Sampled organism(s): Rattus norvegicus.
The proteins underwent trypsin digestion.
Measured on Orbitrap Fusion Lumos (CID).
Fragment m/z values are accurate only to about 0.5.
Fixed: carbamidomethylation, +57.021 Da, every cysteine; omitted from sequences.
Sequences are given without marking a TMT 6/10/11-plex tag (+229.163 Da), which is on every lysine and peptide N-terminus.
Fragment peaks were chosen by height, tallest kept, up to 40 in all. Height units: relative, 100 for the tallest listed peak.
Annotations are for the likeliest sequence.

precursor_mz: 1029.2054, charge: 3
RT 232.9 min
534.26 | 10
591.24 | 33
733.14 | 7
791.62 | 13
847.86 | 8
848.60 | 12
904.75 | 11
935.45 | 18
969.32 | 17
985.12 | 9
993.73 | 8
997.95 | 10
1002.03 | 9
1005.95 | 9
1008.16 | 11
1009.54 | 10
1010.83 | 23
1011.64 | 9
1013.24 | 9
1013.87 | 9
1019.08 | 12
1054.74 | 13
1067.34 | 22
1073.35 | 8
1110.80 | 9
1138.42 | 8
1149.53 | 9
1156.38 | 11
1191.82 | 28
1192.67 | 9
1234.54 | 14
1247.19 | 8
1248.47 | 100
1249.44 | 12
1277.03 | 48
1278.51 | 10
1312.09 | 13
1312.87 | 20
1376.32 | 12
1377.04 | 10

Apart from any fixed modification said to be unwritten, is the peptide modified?
None.

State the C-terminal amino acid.
That is arginine (R).

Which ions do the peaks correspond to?
534.26 -> y4 | 591.24 -> y5 | 935.45 -> y8 | 1149.53 -> y10 | 1278.51 -> y11 | 791.62 -> b13++ | 847.86 -> b14++ | 904.75 -> b15++ | 969.32 -> b16++ | 1156.38 -> b19++ | 1191.82 -> b20++ | 1248.47 -> b21++ | 1277.03 -> b22++ | 1312.09 -> b23++ | 1376.32 -> b24++ | 733.14 -> b12-H2O++ | 1067.34 -> b18-H2O++

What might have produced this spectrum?
IVGCTHITAQTAVLIETLCALGAQCR (prob. 99%)

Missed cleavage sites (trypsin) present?
No missed cleavages.